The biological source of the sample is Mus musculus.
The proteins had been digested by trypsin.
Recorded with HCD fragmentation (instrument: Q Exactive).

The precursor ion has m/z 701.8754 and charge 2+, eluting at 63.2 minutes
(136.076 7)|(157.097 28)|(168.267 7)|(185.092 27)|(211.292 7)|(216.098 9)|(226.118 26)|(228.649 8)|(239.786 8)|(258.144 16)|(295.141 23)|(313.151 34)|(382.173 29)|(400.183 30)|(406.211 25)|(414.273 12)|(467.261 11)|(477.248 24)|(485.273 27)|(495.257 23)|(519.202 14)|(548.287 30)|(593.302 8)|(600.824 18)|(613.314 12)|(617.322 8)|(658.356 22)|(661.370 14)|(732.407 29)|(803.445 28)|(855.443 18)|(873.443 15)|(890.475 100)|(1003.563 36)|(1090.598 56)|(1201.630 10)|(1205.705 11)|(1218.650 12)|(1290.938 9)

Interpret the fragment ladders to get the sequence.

Precursor m/z 701.8754 at 2+ works out to 1401.736 Da neutral mass.

y series | from C-terminus | start H2O + H+ (19.018):
y(n) 406.211: +387.193 = a stretch that the mass alone does not identify
y(n) 477.248: +71.037 = A
y(n) 548.287: +71.039 = A
y(n) 661.370: +113.083 = L/I
y(n) 732.407: +71.037 = A
y(n) 803.445: +71.038 = A
y(n) 890.475: +87.030 = S
y(n) 1003.563: +113.088 = L/I
y(n) 1090.598: +87.035 = S
y(n) 1218.650: +128.052 = Q
Mass difference, last y ion to MH+: 184.09 = possibly P + S

We read the b series from the N-terminus, starting from a proton (1.007):
b2 185.092: +184.085 = possibly P + S
b3 313.151: +128.059 = Q
b4 400.183: +87.032 = S

From these steps alone: [184.085]QSLSAALAA[387.193]. Leu and Ile weigh the same, so both are written L.

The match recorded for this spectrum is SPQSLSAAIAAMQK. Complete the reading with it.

Gap 184.085 -> SP (184.085)
Gap 387.193 -> MQK (387.194)
Calculated mass 1401.729 Da; observed 1401.736 Da.

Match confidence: secure, 99%
Assignments:
157.097,a2+
185.092,b2+
216.098,int(QS)
226.118,int(PQ)
258.144,y2-NH3+
295.141,b3-H2O+
313.151,b3+
382.173,b4-H2O+
400.183,b4+
406.211,y3+
477.248,y4+
495.257,b5-H2O+
548.287,y5+
600.824,y12-H2O++
658.356,y13++
661.370,y6+
732.407,y7+
803.445,y8+
873.443,y9-NH3+
890.475,y9+
1003.563,y10+
1090.598,y11+
1201.630,y12-NH3+
1218.650,y12+